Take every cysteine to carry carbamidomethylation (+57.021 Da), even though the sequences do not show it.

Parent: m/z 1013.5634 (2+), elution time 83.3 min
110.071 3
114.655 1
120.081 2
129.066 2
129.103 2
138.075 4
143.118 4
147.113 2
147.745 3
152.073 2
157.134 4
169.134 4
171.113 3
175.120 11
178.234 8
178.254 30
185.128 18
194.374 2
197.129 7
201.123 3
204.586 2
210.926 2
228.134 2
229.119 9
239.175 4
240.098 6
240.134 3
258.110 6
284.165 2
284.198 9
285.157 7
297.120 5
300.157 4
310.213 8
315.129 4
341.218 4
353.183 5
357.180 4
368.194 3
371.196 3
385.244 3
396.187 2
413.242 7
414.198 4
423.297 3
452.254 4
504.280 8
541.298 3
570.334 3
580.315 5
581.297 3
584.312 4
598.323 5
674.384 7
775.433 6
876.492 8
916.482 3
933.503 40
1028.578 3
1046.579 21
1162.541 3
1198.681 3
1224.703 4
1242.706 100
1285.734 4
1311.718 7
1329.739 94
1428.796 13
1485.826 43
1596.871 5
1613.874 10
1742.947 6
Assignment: LAVEQGVSPVIGTTGISLER, 99%
Modifications: none
Formula: C88H152N24O30
Calculated monoisotopic mass: 2025.1106 Da
Error: +0.8 ppm
Neutral mass: 2025.112 Da
Order not fixed by the main ion series: L1-A2, P9-V10, G15-I16, S17-E19
Explained peaks: y1 +R = 175.120; y4 +SLE = 504.280; y6 +GI = 674.384; y7 +T = 775.433; y8 +T = 876.492; y9 +G = 933.503; y10 +I = 1046.579; y12 +PV = 1242.706; y13 +S = 1329.739; y14 +V = 1428.796; y15 +G = 1485.826; y16 +Q = 1613.874; y17 +E = 1742.947; b2 +LA = 185.128; b3 +V = 284.198; b4 +E = 413.242; b5 +Q = 541.298; b6 +G = 598.323; y9-NH3 = 916.482; y10-H2O = 1028.578; y12-H2O = 1224.703; y13-H2O = 1311.718; y16-NH3 = 1596.871; b6-H2O = 580.315; b6-NH3 = 581.297; a2 = 157.134; a4 = 385.244; AV-CO internal = 143.118; PV-CO internal = 169.134; AV internal = 171.113; PV internal = 197.129; IS internal = 201.123; VE internal = 229.119; EQ-H2O internal = 240.098; EQ internal = 258.110; QGV internal = 285.157; EQG-H2O internal = 297.120; AVE internal = 300.157; PVI internal = 310.213; EQG internal = 315.129; VEQ internal = 357.180; VEQG internal = 414.198

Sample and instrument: Taxonomy: Moorella thermoacetica ATCC 39073. Sample conditions: strain: ATCC 39073. Proteins were subjected to digestion with trypsin. The fragmentation method was HCD, and the measurements were made on Orbitrap Fusion Lumos.